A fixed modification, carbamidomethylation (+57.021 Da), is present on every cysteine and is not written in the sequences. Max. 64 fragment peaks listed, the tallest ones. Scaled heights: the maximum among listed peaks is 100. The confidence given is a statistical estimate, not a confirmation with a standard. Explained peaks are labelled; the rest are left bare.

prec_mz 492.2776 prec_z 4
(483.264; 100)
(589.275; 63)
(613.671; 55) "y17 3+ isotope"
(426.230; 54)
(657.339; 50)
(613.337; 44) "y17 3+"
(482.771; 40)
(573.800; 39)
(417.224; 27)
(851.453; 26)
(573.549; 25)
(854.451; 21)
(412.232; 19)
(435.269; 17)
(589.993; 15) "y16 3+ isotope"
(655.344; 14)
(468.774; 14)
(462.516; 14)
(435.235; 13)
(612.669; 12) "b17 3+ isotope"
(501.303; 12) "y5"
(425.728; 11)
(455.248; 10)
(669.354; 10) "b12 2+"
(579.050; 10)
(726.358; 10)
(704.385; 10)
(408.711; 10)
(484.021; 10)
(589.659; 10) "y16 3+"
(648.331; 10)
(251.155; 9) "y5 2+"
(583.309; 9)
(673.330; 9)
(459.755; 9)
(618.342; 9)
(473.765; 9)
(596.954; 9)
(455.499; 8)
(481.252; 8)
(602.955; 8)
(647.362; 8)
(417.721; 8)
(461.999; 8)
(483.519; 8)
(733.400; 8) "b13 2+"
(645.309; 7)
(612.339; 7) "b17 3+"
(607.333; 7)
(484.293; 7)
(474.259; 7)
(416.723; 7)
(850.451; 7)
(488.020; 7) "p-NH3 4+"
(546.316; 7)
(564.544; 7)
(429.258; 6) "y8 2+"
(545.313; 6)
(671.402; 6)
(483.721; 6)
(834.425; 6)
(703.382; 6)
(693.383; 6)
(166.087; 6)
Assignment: KAGMTHIVRDVEKPGSKL
Match confidence: 0.90
PTMs: none; Molecular formula: C85H148N26O25S; Precursor error: -0.8 ppm; Backbone bonds with an ion: 6 of 17; Order not shown by the fragments: G3-D10, V11-E12, P14-K17

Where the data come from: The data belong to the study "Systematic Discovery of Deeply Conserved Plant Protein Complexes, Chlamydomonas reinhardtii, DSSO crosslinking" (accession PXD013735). The sample was obtained from Chlamydomonas reinhardtii. Co-fractionation and crosslinking mass spectrometry to discover conserved protein complexes in Chlamydomonas reinhardtii. A native cell extract was separated by size exclusion chromatography. Each fraction was crosslinked with DSSO and digested with trypsin or chymotrypsin, and each digest was run twice. Experimental condition: run type: fraction series; strain: UTEX 90; material: whole-cell native extract; treatment: DSSO crosslinking (0.5 mM, 1 hour); extract: size exclusion chromatography fraction of native extract; fraction: SEC fraction 6. Protease used: chymotrypsin. How were the spectra acquired? On Orbitrap Fusion Lumos, using CID.